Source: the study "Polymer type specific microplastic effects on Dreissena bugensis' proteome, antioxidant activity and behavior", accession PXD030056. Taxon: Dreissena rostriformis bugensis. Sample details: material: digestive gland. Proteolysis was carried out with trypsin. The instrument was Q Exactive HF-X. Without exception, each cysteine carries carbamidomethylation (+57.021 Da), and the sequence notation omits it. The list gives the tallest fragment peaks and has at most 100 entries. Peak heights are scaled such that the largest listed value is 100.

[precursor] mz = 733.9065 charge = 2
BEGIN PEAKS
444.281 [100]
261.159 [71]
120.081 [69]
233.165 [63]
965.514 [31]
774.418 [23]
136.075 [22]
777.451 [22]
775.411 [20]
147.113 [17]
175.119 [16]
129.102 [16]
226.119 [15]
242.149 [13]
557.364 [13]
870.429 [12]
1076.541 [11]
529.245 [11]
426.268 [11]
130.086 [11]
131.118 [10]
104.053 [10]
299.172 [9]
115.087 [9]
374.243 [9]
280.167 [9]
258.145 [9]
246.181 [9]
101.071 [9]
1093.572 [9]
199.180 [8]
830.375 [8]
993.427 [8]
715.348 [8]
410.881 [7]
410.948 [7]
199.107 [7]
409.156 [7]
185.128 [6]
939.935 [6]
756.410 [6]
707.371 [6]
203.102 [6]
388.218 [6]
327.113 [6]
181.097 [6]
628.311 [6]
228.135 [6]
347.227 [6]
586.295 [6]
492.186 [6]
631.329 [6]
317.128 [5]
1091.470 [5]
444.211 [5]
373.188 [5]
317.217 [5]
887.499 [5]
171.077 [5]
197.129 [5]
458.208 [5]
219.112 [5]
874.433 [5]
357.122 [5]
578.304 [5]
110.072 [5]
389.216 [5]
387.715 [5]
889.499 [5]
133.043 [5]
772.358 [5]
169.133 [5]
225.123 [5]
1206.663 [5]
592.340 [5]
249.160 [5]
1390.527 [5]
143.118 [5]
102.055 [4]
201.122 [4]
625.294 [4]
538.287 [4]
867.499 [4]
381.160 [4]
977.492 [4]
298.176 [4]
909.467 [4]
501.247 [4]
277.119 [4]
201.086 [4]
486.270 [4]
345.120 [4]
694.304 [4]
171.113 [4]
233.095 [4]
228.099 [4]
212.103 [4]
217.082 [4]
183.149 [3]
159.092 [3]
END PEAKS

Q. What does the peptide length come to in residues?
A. It has 13 residues.

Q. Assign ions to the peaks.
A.
  147.113 y1+
  246.181 y2+
  347.227 y3+
  444.281 y4+
  557.364 y5+
  777.451 y7+
  965.514 y9+
  1093.572 y10+
  1206.663 y11+
  261.159 b2+
  374.243 b3+
  129.102 y1-H2O+
  130.086 y1-NH3+
  426.268 y4-H2O+
  1076.541 y10-NH3+
  538.287 y10-H2O++
  233.165 a2+
  171.113 internal PT-CO
  181.097 internal PT-H2O
  199.107 internal PT
  201.122 internal TV
  242.149 internal LQ
  280.167 internal PTV-H2O
  298.176 internal PTV
  299.172 internal LQG
  317.128 internal QGM
  389.216 internal FLQ
  409.156 internal GMGY
  101.071 immonium Q
  104.053 immonium M
  120.081 immonium F
  136.075 immonium Y

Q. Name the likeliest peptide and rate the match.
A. LFLQGMGYIPTVK - 99%